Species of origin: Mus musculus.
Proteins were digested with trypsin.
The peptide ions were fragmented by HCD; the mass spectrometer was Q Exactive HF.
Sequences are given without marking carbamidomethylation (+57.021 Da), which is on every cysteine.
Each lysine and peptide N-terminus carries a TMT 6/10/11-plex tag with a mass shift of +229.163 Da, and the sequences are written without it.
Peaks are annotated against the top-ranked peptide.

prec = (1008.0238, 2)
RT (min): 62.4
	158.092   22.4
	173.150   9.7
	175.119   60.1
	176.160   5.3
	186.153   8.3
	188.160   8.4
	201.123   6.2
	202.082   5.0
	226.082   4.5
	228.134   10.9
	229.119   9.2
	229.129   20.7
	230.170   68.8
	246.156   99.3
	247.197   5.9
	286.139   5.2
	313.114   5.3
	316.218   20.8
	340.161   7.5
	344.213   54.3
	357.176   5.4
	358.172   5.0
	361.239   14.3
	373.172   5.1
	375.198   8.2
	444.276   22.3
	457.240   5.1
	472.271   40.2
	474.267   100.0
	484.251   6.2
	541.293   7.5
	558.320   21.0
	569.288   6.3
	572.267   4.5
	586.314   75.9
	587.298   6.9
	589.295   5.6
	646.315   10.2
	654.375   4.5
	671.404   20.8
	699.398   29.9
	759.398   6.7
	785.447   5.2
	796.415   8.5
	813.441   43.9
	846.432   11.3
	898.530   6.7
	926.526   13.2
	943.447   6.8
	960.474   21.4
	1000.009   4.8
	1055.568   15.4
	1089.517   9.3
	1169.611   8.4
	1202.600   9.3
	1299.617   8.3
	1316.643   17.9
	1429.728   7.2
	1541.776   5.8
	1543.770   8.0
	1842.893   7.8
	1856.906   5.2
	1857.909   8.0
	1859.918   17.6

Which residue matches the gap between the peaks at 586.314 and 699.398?
The separation is 113.084, consistent with leucine or isoleucine (L/I) at residue mass 113.084.

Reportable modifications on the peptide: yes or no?
None to report.

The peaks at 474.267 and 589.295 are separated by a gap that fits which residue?
Peak-to-peak difference 115.028; matches aspartate (D), residue mass 115.027.

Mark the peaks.
175.119: y1
246.156: y2
375.198: y3
474.267: y4
589.295: y5
646.315: y6
759.398: y7
846.432: y8
960.474: y9
1089.517: y10
1202.600: y11
1316.643: y12
1429.728: y13
1543.770: y14
344.213: b1
472.271: b2
586.314: b3
699.398: b4
813.441: b5
926.526: b6
1055.568: b7
1169.611: b8
1541.776: b12
158.092: y1-NH3
229.129: y2-NH3
358.172: y3-NH3
457.240: y4-NH3
572.267: y5-NH3
943.447: y9-NH3
1299.617: y12-NH3
569.288: b3-NH3
796.415: b5-NH3
316.218: a1
444.276: a2
558.320: a3
671.404: a4
785.447: a5
898.530: a6
201.123: SL internal
202.082: NS internal
228.134: NI internal
229.119: VE internal
286.139: LGD internal
357.176: NLE internal
373.172: SLGD internal
230.170: intact tag

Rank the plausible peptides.
NQNINLENSLGDVEAR (99%)

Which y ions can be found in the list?
y1, y2, y3, y4, y5, y6, y7, y8, y9, y10, y11, y12, y13 and y14.

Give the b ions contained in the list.
b1, b2, b3, b4, b5, b6, b7, b8 and b12.